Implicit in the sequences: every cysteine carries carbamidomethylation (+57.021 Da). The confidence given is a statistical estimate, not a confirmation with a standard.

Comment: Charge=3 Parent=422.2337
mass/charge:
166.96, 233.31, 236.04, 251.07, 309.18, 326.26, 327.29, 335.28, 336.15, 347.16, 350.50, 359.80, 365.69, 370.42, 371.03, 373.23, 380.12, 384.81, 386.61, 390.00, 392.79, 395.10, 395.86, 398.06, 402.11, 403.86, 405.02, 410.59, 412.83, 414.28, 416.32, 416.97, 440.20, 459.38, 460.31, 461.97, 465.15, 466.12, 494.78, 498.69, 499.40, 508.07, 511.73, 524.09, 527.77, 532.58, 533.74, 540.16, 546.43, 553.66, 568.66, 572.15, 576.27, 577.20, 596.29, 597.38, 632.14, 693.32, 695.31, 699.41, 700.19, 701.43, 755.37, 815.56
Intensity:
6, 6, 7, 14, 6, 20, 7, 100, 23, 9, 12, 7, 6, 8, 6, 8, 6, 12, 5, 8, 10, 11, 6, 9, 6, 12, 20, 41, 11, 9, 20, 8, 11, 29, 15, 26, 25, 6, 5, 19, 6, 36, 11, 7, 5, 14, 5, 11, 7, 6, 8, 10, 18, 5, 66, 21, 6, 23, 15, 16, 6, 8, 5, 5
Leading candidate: LHETDPLSKPK
Conf.: near certain, 98%
Competing matches: none close
Modified residues: none | Error: -2.4 ppm | Matched intensity: 42% | Bonds covered: 8 of 10 | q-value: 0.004 | Precursor neutral mass: 1263.679 Da | Residues the ladder does not order: S8-K9, P10-K11
Peaks accounted for: y4 = 459.38, y6^2+ = 335.28, y7^2+ = 392.79, y9^2+ = 508.07, y10^2+ = 576.27, b2 = 251.07, b3 = 380.12, b5 = 596.29, b6 = 693.32, b6^2+ = 347.16, b7^2+ = 403.86, b9^2+ = 511.73, precursor-H2O^3+ = 416.32, b5 isotope = 597.38

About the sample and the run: Material from Ceratopteris richardii was analysed. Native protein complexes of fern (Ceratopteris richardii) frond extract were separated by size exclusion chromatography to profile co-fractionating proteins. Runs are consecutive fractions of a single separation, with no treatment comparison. Frozen fronds powdered, extracted in Tris/NaCl/NP40 buffer, fractionated by SEC (BioSep SEC-s4000), SP3 bead digestion with trypsin, C18 desalting, Orbitrap Fusion data-dependent CID, 75 min gradient. Recorded for this sample: run type: fraction series; material: frond extract; extract: native extract, size exclusion chromatography. Cleavage enzyme: trypsin. These spectra were measured on Orbitrap Fusion. Fragment m/z values are accurate only to about 0.5.